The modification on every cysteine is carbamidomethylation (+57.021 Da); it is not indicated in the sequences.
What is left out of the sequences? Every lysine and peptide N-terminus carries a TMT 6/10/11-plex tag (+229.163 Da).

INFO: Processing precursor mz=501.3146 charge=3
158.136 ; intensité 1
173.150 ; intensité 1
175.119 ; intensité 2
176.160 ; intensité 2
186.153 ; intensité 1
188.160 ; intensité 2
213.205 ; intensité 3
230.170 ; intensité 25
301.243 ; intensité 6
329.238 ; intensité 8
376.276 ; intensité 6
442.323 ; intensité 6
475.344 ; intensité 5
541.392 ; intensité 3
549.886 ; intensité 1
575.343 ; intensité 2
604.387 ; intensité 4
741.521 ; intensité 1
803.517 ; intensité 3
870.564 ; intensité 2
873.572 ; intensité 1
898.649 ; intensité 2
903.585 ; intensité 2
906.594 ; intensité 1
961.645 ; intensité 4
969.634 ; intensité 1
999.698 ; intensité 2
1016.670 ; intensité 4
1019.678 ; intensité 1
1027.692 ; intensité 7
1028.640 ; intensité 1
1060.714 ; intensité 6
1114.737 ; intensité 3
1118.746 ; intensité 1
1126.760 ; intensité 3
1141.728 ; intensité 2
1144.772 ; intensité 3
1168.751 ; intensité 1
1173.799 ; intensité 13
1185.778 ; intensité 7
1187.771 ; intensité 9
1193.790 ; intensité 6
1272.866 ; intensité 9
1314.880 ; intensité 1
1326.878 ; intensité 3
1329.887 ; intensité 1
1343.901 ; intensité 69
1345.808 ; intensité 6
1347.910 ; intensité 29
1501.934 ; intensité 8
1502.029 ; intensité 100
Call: MLTINPAKR - 0.75; alternatively none of these - 0.25
What each peak is:
y1+: 175.119
y7+: 1028.640
y8+: 1141.728
b3+: 575.343
p+: 1501.934
cleaved tag: 230.170

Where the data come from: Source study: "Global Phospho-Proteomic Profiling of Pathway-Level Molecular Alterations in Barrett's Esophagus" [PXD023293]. Derived from Homo sapiens. Experimental condition: material: esophageal biopsy; multiplexed: Barrett's esophagus, paired adjacent normal and non-Barrett's control biopsies. Digestion: trypsin. Measurements were performed with Q Exactive HF-X as the instrument. The peak lists were processed by MaxQuant, which moves fragments of known charge to their 1+ m/z.